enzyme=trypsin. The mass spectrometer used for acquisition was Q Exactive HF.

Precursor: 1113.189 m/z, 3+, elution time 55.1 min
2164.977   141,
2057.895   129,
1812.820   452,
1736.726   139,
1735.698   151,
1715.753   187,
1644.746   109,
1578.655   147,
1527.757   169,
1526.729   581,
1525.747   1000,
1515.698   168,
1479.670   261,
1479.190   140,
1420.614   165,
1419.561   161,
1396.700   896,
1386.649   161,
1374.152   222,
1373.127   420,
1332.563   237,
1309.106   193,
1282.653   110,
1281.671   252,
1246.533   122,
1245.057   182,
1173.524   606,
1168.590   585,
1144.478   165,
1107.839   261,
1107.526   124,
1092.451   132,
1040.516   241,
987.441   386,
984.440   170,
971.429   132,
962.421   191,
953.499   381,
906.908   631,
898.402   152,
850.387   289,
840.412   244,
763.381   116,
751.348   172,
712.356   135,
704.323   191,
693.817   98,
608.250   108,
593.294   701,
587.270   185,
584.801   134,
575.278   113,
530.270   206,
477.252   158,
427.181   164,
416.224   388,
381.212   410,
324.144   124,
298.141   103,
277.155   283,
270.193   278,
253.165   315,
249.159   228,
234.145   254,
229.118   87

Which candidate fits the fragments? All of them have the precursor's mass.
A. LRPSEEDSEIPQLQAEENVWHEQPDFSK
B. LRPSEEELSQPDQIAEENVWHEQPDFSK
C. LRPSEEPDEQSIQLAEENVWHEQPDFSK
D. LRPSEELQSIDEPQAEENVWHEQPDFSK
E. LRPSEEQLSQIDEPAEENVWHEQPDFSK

E.

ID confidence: 99%
Peak assignments: 1525.747 = b13, 1396.700 = b12, 593.294 = y5, 906.908 = y15^2+, 1173.524 = y9, 1168.590 = b10, 1812.820 = y15, 1373.127 = b23^2+, 381.212 = y3, 987.441 = y8, 953.499 = b8, 253.165 = b2-17, 850.387 = y7, 270.193 = b2, 234.145 = y2, 1281.671 = b11, 840.412 = b7, 1309.106 = b22^2+, 962.421 = y16-18^2+, 704.323 = y6-17, 1715.753 = y14, 587.270 = y9^2+, 1515.698 = y12, 427.181 = int(EPAE), 1386.649 = y11, 477.252 = b8^2+, 898.402 = y15-17^2+, 1479.190 = b25^2+, 712.356 = b6, 584.801 = b10^2+, 971.429 = y16^2+, 324.144 = int(WH), 1107.526 = precursor-17^3+, 763.381 = b13^2+, 575.278 = y5-18, 1644.746 = y13, 298.141 = int(EPA), 693.817 = y11^2+, 229.118 = int(ID)